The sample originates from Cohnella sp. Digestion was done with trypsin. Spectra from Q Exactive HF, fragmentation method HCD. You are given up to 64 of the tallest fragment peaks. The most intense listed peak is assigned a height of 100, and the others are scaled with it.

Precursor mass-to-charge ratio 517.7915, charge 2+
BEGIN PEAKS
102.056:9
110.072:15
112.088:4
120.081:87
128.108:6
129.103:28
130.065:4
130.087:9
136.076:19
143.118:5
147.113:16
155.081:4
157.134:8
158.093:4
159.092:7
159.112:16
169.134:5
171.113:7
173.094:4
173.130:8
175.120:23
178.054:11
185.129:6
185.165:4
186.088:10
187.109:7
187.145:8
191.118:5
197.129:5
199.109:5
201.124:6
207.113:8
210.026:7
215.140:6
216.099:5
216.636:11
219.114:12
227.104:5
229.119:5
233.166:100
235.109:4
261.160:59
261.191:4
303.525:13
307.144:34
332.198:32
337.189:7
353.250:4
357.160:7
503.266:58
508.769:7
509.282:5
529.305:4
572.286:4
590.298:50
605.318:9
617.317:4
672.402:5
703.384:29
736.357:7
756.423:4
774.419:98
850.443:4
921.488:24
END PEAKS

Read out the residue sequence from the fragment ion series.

For the precursor at m/z 517.7915 in charge state 2+, the neutral mass is 1033.568 Da.

y series, reading in from the C-terminus, initial value water plus a proton (19.018):
y1 147.113: +128.095 = K
y2 307.144: +160.031 = C(+57.02)
y4 503.266: +196.122 = a mass that would fit P + V
y5 590.298: +87.032 = S
y6 703.384: +113.086 = L/I
y7 774.419: +71.035 = A
y8 921.488: +147.069 = F
End of the y ladder to MH+: 113.09 = L/I

b ladder from the N-terminus, baseline proton = 1.007:
b2 261.160: +260.153 = a mass that would fit F + L/I
b3 332.198: +71.038 = A

That gives LFALS{196.122}C(cam)K; these steps do not settle the rest. Read L as L or I.

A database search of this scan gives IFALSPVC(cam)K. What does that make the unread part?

PV accounts for the 196.122 gap (calc. 196.121).
Whole peptide: calculated 1033.563 Da, measured 1033.568.

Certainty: 99%
Identified fragments:
120.081	imm F
129.103	y1-H2O
130.087	y1-NH3
147.113	y1
157.134	internal-AL-CO
169.134	internal-PV-CO
173.130	internal-LS-CO
185.129	internal-AL
191.118	internal-FA-CO
197.129	internal-PV
201.124	internal-LS
219.114	internal-FA
233.166	a2
261.160	b2
307.144	y2
332.198	b3
357.160	internal-PVC(cam)
503.266	y4
572.286	y5-H2O
590.298	y5
703.384	y6
774.419	y7
921.488	y8